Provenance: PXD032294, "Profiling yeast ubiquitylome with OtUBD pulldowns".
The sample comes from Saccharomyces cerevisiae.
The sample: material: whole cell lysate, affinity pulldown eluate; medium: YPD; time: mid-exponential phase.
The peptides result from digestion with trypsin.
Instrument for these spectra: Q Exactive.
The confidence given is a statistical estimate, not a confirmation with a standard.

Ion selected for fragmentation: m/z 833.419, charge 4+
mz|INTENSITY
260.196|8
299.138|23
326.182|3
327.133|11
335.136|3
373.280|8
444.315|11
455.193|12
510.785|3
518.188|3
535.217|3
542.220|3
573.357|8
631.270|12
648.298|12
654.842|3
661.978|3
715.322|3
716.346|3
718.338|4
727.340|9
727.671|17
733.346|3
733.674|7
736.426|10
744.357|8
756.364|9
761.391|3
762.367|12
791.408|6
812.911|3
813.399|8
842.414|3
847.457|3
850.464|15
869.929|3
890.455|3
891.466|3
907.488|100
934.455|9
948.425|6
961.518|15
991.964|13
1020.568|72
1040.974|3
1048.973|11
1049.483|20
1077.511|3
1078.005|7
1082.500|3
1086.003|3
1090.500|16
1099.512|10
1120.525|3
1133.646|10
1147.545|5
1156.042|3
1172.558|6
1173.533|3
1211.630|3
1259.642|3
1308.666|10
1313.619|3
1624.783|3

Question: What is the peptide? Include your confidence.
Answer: YYQSKPLIEHHDINEDNTLLGNYEALIK
Reliability: 0.99
Other possibilities: nothing close

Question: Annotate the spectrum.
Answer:
- 260.20: y2
- 373.28: y3
- 444.32: y4
- 573.36: y5
- 736.43: y6
- 850.46: y7
- 907.49: y8
- 1020.57: y9
- 510.79: y9 2+
- 1133.65: y10
- 327.13: b2
- 455.19: b3
- 542.22: b4
- 1259.64: b10
- 756.36: b12 2+
- 1624.78: b13
- 812.91: b13 2+
- 869.93: b14 2+
- 934.46: b15 2+
- 991.96: b16 2+
- 1048.97: b17 2+
- 1099.51: b18 2+
- 733.35: b18 3+
- 1156.04: b19 2+
- 890.46: y8-NH3
- 1090.50: b18-H2O 2+
- 1147.55: b19-NH3 2+
- 299.14: a2
- 335.14: GNY internal
- 733.67: b18 3+ isotope
- 891.47: y8-NH3 isotope
- 1049.48: b17 2+ isotope